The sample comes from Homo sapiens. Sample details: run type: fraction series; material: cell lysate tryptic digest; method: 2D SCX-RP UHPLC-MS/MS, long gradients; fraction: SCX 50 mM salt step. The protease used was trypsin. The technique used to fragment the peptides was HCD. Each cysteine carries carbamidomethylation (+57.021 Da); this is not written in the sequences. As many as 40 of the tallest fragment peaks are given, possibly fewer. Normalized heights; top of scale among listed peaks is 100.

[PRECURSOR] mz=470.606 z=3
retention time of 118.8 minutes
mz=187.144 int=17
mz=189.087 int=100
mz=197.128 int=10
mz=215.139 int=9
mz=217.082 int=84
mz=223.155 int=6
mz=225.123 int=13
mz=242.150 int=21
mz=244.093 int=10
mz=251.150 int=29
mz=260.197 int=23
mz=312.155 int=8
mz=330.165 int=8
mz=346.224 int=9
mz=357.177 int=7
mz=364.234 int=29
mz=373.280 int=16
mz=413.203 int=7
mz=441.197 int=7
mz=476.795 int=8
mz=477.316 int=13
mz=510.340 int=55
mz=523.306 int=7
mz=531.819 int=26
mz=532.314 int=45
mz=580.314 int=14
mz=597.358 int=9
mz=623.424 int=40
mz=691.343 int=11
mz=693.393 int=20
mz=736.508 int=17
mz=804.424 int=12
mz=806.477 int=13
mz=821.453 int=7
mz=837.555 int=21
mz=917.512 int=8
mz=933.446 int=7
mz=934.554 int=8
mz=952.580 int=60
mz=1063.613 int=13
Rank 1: SQ(deam)LQDTLIHLIK
Assignment confidence: 99%
Modified residues: deamidation on Q2 | Molecular formula: C63H108N16O20 | Calculated mass: 1408.7926 Da | Bonds covered: 9 of 11 | Source protein: mRNA-decapping enzyme 1A (DCP1A, Q9NPI6) | Protein positions: 545-556 | Observed mass: 1408.796 Da | Residues whose order the peaks leave open: S1-Q2, I11-K12
Fragment matches:
189.087  a_2+
217.082  b_2+
952.580  y_8+
510.340  y_4+
532.314  y_9-NH3++
623.424  y_5+
364.234  LIH internal
251.150  IH internal
531.819  y_9-H2O++
260.197  y_2+
837.555  y_7+
242.150  LQ internal
187.144  y_3++
736.508  y_6+
373.280  y_3+
1063.613  y_9-NH3+
477.316  LIHL internal
197.128  TL-H2O internal
244.093  QD internal
215.139  TL internal
312.155  b_3-H2O+
476.795  y_8++
330.165  b_3+
441.197  b_4-NH3+
357.177  LQD internal
223.155  IH-CO internal